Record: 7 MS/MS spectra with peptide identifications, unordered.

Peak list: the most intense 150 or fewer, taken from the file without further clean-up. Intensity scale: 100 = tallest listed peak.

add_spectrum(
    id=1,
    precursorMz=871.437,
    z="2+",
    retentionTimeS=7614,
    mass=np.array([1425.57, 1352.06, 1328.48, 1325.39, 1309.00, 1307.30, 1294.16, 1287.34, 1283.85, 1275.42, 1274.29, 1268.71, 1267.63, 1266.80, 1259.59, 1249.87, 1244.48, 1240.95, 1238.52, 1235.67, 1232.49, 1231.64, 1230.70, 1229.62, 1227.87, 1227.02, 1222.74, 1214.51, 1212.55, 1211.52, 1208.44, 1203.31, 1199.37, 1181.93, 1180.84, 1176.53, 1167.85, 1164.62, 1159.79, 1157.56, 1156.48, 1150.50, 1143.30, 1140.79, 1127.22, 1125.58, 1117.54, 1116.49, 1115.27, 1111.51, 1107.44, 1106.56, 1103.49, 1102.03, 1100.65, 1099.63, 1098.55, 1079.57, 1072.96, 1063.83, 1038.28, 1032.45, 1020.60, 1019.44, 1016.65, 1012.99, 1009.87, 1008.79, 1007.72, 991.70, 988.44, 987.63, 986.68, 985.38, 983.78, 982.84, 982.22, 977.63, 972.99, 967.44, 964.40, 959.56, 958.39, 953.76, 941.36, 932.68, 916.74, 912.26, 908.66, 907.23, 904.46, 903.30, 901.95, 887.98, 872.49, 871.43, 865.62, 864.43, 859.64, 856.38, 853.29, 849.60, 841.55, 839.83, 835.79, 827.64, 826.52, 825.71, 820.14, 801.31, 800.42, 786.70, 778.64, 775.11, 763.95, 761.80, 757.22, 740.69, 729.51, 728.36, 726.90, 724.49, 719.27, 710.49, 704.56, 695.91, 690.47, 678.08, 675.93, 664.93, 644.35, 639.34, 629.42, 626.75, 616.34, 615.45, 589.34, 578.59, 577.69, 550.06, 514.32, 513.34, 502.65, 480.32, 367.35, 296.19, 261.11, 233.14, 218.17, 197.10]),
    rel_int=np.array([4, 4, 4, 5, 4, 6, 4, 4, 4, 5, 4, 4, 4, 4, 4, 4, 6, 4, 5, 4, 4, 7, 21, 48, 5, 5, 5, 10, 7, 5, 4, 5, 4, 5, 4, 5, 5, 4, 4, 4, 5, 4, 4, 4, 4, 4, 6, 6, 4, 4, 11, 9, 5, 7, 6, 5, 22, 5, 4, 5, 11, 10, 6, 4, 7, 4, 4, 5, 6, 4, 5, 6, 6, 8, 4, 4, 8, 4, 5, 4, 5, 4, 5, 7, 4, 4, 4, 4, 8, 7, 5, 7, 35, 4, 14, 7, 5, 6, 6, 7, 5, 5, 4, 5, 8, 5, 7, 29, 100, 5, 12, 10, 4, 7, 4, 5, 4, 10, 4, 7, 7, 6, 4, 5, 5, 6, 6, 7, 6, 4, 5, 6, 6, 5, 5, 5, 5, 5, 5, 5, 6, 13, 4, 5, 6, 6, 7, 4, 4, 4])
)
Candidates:
1. ILDDEAAQELMPVVAGA	probable, 85%
Modifications: none
Share of listed intensity explained: 16%
From protein: Nuclear pore complex protein Nup205 (NUP205, Q92621)
Order not fixed by the main ion series: I1-A7, P12-V14, A15-A17
Ions assigned:
218.17 y3 +AGA
513.34 y6 +PVV
644.35 y7 +M
728.36 b7
856.38 b8 +Q
985.38 b9 +E
1098.55 b10 +L
1229.62 b11 +M
639.34 b6-H2O
967.44 b9-H2O
1212.55 b11-NH3
514.32 y6+i
729.51 b7+i
1099.63 b10+i
1230.70 b11+i

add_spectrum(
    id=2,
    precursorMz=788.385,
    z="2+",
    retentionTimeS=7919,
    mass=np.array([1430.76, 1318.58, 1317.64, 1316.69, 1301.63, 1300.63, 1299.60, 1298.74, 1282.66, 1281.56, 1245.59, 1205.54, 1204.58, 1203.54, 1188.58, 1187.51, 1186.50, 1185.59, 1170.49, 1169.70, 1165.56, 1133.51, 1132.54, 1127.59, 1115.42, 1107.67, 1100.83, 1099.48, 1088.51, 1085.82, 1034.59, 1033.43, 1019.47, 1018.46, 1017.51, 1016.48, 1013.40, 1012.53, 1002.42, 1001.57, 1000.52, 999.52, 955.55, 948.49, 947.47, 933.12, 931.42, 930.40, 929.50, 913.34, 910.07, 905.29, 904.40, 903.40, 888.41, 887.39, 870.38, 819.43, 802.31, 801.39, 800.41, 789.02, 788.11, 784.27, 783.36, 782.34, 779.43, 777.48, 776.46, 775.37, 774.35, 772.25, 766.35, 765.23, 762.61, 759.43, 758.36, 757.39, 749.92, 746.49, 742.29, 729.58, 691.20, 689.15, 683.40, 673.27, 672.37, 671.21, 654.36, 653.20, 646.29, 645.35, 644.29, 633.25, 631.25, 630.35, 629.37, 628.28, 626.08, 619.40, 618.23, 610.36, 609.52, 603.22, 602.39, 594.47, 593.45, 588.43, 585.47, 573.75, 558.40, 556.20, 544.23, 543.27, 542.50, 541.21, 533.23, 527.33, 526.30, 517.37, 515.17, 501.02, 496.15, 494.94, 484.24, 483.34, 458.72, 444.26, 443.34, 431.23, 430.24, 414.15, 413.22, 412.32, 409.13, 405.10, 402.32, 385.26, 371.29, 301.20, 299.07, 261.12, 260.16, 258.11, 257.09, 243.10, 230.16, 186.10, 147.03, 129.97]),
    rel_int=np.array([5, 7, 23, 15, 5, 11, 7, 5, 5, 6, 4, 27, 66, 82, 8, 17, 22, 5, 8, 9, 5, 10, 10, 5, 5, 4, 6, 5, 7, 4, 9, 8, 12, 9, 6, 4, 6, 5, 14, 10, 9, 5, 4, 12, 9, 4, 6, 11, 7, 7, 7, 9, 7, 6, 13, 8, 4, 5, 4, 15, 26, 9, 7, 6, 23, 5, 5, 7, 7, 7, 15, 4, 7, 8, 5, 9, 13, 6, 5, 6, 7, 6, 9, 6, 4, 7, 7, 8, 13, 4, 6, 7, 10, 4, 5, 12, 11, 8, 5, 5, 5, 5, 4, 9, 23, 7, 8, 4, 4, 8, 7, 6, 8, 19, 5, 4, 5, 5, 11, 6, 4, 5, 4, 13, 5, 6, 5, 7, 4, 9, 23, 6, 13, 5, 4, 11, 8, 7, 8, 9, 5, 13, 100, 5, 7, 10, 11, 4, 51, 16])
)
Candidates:
1. DNAELQEFANAILQ	confident, 99%
Modifications: none
Share of listed intensity explained: 46%
From protein: ELKS/Rab6-interacting/CAST family member 1 (ERC1, Q8IUD2)
Order not fixed by the main ion series: D1-N2
Ions assigned:
147.03 y1 +Q
260.16 y2 +L
444.26 y4 +AI
558.40 y5 +N
629.37 y6 +A
1033.43 y9 +QEF
230.16 b2 +DN
301.20 b3 +A
430.24 b4 +E
543.27 b5 +L
671.21 b6 +Q
800.41 b7 +E
947.47 b8 +F
1018.46 b9 +A
1132.54 b10 +N
1203.54 b11 +A
1316.69 b12 +I
243.10 y2-NH3
413.22 b4-NH3
526.30 b5-NH3
654.36 b6-NH3
782.34 b7-H2O
783.36 b7-NH3
929.50 b8-H2O
930.40 b8-NH3
1000.52 b9-H2O
1115.42 b10-NH3
1185.59 b11-H2O
1186.50 b11-NH3
1299.60 b12-NH3
515.17 a5
431.23 b4+i
544.23 b5+i
784.27 b7-NH3+i
801.39 b7+i
931.42 b8-NH3+i
1187.51 b11-NH3+i
1204.58 b11+i

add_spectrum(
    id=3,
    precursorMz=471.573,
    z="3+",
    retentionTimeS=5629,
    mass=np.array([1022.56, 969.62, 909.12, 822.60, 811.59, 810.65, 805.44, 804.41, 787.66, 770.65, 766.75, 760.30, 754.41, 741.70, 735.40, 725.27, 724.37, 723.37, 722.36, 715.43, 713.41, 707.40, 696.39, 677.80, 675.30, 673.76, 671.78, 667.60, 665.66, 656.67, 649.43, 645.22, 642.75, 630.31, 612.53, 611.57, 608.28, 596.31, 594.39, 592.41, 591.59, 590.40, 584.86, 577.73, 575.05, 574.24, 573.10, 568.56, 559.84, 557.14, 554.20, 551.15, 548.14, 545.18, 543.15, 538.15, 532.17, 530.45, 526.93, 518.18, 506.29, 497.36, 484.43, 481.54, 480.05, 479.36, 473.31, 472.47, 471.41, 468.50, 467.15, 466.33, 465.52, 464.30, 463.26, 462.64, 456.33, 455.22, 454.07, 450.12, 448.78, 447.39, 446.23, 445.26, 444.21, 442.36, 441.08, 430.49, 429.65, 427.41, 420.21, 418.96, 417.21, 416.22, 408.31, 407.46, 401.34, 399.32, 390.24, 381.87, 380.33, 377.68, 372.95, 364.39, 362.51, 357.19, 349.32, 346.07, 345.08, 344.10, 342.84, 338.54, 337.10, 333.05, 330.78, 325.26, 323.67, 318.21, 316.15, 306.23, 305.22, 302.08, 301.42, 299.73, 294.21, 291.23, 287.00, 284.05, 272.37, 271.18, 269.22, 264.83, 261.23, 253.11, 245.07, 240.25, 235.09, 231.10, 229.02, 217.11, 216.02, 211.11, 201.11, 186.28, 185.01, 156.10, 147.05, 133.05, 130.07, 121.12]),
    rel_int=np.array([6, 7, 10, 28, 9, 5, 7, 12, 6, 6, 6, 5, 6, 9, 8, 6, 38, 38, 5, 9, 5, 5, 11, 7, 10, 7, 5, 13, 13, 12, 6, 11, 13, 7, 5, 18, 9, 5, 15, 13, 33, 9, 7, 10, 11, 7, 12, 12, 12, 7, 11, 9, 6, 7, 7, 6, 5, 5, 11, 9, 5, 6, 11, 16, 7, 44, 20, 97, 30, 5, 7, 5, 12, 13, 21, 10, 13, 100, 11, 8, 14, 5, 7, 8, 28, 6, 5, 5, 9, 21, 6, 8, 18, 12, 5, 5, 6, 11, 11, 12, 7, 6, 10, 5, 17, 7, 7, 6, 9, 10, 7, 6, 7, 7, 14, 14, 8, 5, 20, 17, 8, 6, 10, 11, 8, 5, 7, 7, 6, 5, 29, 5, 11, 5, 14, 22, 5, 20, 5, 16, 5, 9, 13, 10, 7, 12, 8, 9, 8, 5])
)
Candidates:
1. TENVFVDEPLIH	confident, 99%
Modifications: none
Share of listed intensity explained: 17%
From protein: Kinectin (KTN1, Q86UP2)
Order not fixed by the main ion series: N3-V4, F5-V6, P9-L10
Ions assigned:
156.10 y1 +H
269.22 y2 +I
479.36 y4 +PL
608.28 y5 +E
723.37 y6 +D
362.51 y6²⁺
969.62 y8 +FV
591.59 y10²⁺ +NV
656.67 y11²⁺ +E
231.10 b2 +TE
444.21 b4 +NV
573.10 b10²⁺
590.40 y5-H2O
416.22 a4
445.26 b4+i

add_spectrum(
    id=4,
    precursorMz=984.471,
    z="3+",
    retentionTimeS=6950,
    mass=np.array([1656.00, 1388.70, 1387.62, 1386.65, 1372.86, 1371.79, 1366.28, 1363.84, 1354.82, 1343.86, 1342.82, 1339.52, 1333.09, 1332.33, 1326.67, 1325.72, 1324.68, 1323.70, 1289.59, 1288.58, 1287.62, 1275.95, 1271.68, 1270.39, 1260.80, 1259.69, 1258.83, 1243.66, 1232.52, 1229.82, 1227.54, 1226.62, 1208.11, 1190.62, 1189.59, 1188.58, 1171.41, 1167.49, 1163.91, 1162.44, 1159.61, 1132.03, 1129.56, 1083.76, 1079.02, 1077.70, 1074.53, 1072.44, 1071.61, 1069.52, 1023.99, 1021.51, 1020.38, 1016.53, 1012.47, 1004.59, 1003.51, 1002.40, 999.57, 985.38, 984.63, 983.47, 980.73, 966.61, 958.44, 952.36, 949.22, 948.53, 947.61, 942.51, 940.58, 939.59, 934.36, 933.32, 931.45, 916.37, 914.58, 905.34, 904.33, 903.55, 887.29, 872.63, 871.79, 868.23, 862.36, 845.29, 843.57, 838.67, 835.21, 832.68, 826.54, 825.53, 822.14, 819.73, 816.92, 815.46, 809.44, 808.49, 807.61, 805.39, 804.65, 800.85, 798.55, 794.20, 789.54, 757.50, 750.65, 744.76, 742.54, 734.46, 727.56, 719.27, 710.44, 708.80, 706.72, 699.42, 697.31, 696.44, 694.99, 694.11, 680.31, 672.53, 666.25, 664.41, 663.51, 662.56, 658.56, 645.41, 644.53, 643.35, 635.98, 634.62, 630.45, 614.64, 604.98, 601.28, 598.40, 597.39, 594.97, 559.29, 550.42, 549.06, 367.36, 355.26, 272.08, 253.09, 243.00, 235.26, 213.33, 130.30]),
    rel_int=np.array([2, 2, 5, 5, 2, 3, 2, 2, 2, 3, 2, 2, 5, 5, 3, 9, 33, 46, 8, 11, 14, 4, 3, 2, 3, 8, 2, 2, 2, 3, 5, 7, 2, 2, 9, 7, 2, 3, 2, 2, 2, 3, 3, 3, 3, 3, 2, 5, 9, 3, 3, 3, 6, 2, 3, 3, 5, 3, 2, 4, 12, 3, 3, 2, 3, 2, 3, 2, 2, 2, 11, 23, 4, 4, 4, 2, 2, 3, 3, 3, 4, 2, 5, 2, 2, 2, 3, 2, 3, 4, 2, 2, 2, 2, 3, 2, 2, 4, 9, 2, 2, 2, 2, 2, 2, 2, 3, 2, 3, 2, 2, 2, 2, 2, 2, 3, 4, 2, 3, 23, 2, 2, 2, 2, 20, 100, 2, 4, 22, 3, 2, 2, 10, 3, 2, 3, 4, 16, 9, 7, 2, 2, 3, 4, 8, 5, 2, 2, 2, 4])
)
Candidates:
1. AFGPSETNESPAVVLEPPVVSM[Oxidation]EVSEPH	probable, 90%
Modifications: oxidation on M22
Share of listed intensity explained: 42%
From protein: Protein SON (SON, P18583)
Order not fixed by the main ion series: A1-N8, E9-S10, P11-A12, L15-E16, S21-M22, E23-E26, P27-H28
Ions assigned:
253.09 y2 +PH
697.31 y6
931.45 y8 +SM[Oxidation]
1129.56 y10 +VV
1226.62 y11 +P
1323.70 y12 +P
662.56 y12²⁺
1074.53 y20²⁺
1020.38 b10
1188.58 b12 +PA
594.97 b12²⁺
1287.62 b13 +V
644.53 b13²⁺
1386.65 b14 +V
694.11 b14²⁺
1012.47 y9-H2O
355.26 b4-H2O
916.37 b9-NH3
1021.51 b10+i
1227.54 y11+i
1288.58 b13+i
1324.68 y12+i
1387.62 b14+i

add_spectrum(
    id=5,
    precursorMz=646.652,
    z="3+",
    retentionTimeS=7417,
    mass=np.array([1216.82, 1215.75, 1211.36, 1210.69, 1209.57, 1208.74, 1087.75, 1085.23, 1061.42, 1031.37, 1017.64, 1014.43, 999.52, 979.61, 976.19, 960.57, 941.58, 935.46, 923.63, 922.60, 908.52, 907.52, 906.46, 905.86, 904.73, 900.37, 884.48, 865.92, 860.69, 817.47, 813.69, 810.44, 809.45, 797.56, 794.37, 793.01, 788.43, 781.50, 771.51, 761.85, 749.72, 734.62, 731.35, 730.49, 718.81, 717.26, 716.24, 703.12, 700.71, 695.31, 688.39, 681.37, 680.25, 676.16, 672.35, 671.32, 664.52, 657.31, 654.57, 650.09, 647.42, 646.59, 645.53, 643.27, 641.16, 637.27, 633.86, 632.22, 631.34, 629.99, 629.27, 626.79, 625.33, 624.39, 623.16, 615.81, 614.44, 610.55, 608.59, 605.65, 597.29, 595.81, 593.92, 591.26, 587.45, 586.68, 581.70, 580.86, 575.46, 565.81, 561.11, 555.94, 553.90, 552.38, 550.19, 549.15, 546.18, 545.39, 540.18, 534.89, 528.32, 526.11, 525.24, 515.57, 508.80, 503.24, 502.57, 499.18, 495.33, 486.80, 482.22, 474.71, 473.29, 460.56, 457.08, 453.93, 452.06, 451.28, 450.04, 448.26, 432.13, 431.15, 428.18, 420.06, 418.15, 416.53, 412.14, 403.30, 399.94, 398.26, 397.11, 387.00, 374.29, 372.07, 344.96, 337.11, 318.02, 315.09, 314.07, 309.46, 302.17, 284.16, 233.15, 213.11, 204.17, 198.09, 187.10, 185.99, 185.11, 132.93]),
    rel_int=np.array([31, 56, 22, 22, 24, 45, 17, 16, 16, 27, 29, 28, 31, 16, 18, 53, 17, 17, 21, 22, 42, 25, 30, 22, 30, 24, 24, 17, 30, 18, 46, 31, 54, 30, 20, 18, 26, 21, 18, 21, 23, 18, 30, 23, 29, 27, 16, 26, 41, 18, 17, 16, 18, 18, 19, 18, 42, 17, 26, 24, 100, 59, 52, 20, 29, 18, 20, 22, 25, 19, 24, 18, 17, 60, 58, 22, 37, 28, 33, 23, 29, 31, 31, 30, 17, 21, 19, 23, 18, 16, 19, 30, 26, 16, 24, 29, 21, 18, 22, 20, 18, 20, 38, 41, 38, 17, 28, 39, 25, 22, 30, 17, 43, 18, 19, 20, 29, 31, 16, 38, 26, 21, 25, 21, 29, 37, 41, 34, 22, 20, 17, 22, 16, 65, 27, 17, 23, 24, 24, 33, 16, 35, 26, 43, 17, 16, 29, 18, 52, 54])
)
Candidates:
1. LVAFC[Carbamidomethyl]PFASSQVALENAN	probable, 90%
Modifications: carbamidomethylation on C5
Share of listed intensity explained: 10%
From protein: Nucleolar protein 56 (NOP56, O00567)
Order not fixed by the main ion series: L1-V2, F7-A8, S9-Q11, A13-E15
Ions assigned:
132.93 y1 +N
204.17 y2 +A
318.02 y3 +N
631.34 y6 +ALE
730.49 y7 +V
213.11 b2 +LV
284.16 b3 +A
431.15 b4 +F
591.26 b5 +C[Carbamidomethyl]
688.39 b6 +P
906.46 b8 +FA
654.57 b12²⁺
817.47 b7-H2O
185.11 a2

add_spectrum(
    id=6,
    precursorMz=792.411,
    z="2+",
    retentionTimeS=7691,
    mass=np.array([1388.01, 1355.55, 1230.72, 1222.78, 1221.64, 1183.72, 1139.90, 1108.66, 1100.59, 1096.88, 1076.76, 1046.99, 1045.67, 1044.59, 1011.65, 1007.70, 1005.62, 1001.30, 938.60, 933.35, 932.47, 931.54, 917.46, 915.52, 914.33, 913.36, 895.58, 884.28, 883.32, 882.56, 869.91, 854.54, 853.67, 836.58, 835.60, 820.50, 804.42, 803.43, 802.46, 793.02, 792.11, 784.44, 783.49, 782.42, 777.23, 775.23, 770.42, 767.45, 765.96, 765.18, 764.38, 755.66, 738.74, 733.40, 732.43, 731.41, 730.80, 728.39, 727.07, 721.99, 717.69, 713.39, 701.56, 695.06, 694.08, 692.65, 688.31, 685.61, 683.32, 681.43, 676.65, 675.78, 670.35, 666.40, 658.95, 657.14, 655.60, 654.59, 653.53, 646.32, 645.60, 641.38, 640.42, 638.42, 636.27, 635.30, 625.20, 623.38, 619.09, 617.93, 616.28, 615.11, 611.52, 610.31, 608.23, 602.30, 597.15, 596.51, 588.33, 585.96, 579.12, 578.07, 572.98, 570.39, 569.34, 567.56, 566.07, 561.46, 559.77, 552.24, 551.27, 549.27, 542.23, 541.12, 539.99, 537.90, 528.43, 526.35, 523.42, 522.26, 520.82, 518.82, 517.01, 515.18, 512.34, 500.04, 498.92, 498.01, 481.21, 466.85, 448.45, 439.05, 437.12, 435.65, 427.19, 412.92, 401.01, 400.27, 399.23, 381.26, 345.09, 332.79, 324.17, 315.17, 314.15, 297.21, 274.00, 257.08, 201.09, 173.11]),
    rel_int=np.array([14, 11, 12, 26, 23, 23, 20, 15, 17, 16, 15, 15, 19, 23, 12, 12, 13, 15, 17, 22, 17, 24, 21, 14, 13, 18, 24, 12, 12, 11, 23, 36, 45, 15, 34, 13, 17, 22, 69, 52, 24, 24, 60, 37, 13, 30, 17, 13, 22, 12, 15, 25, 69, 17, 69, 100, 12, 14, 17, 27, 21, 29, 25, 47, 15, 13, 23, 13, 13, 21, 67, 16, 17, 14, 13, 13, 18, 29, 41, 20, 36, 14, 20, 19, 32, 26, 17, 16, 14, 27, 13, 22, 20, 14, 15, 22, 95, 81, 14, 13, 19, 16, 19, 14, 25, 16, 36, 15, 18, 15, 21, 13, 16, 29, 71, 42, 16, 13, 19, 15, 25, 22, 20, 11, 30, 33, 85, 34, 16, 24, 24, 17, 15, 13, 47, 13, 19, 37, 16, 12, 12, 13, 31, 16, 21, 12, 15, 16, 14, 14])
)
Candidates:
1. DTPILLEAPTGLAEGS	probable, 85%
Modifications: none
Share of listed intensity explained: 19%
From protein: Sp110 nuclear body protein (SP110, Q9HB58)
Order not fixed by the main ion series: D1-P3, P9-G11, A13-S16
Ions assigned:
731.41 y8
802.46 y9 +A
931.54 y10 +E
1044.59 y11 +L
314.15 b3 +DTP
427.19 b4 +I
653.53 b6 +LL
782.42 b7 +E
853.67 b8 +A
1108.66 b11 +PTG
1221.64 b12 +L
522.26 b5-H2O
764.38 b7-H2O
835.60 b8-H2O
399.23 a4
512.34 a5
783.49 precursor-H2O²⁺
803.43 y9+i
836.58 b8-H2O+i
1045.67 y11+i

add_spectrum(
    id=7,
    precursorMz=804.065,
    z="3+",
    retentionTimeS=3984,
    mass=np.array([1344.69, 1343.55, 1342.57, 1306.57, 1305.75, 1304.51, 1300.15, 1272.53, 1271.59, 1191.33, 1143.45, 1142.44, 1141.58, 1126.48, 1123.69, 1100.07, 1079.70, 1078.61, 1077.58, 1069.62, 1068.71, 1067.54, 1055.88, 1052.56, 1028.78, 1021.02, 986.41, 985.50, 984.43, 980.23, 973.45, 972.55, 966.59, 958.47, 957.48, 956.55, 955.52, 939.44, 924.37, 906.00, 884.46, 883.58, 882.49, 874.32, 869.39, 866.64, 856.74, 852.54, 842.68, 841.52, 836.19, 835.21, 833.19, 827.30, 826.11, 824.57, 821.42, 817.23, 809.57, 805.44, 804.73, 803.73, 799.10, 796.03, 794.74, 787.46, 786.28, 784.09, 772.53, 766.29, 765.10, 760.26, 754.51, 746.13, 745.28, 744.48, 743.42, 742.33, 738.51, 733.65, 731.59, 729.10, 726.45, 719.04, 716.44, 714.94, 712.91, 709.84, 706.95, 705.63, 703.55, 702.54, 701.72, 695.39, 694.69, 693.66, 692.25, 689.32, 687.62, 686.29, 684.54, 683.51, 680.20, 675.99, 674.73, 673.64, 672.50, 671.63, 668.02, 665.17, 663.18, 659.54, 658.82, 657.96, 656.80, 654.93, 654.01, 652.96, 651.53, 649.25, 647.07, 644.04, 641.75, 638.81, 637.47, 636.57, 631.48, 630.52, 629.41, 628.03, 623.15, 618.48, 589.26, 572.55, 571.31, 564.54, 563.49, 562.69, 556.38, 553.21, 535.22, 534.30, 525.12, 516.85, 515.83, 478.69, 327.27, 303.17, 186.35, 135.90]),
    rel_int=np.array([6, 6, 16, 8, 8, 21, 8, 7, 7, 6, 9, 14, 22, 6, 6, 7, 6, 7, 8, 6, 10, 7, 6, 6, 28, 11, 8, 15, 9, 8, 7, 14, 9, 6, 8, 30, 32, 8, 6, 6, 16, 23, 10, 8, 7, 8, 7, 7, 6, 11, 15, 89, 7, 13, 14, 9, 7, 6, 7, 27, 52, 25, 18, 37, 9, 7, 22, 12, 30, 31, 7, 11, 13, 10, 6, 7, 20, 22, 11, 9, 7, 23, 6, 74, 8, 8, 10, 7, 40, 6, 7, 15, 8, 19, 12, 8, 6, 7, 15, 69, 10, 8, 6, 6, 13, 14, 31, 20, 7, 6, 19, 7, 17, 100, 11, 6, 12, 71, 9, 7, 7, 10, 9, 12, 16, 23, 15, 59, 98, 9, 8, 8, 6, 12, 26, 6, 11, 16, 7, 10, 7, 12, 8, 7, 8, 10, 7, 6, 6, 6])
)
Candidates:
1. HSQSQDTVTTGEALNVIPGAQEK	confident, 99%
Modifications: none
Share of listed intensity explained: 18%
From protein: Protein NPAT (NPAT, Q14207)
Order not fixed by the main ion series: H1-T9, T10-E12, P18-K23
Ions assigned:
629.41 y6
742.33 y7 +I
841.52 y8 +V
955.52 y9 +N
1068.71 y10 +L
984.43 b9
1271.59 b12 +TGE
636.57 b12²⁺
1342.57 b13 +A
835.21 b16²⁺ +LNV
766.29 b7-H2O
1067.54 b10-H2O
826.11 b16-H2O²⁺
842.68 y8+i
1069.62 y10+i
1272.53 b12+i
1343.55 b13+i

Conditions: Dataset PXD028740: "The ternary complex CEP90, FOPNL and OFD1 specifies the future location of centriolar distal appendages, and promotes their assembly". The sample was taken from Homo sapiens. The sample: strain: HEK293 Flp-In T-REx; material: centrosome-nucleus complexes; extract: streptavidin pull-down (BioID). Enzyme: trypsin. Setup: Orbitrap Fusion, CID. Fragments were measured at unit resolution, so match them within 0.5 m/z.